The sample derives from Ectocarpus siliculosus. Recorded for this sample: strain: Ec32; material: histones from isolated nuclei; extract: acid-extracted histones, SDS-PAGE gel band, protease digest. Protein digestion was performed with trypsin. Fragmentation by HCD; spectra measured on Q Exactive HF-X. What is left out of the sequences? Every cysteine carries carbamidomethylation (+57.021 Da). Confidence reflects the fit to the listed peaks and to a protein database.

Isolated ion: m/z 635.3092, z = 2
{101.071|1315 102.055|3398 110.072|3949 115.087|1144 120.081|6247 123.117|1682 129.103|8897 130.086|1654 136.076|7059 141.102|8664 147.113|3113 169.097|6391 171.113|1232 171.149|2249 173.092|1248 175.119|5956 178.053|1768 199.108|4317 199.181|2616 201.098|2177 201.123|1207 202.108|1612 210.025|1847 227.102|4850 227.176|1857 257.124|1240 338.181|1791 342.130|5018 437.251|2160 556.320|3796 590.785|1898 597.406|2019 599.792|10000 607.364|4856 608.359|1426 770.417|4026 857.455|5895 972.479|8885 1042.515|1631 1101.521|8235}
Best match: APEDSYGLVYR
Estimated confidence: firm
Modified residues: none
Monoisotopic mass: 1268.6037 Da
Explained intensity: 60%
Bond coverage: 8 of 10
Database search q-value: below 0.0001
Protein: Uncharacterized protein (Esi_0206_0057, D8LI99)
Protein positions: 245-255
Observed mass: 1268.604 Da
Stretches of unproven order: Y6-L8
Fragment assignments: y1+ 175.119, y2+ 338.181, y3+ 437.251, y6+ 770.417, y7+ 857.455, y8+ 972.479, y9+ 1101.521, y10++ 599.792, b2+ 169.097, y10-H2O++ 590.785, a2+ 141.102, internal-GL 171.113, internal-PE-CO 199.108, internal-PE 227.102, internal-PED 342.130, immonium E 102.055, immonium Y 136.076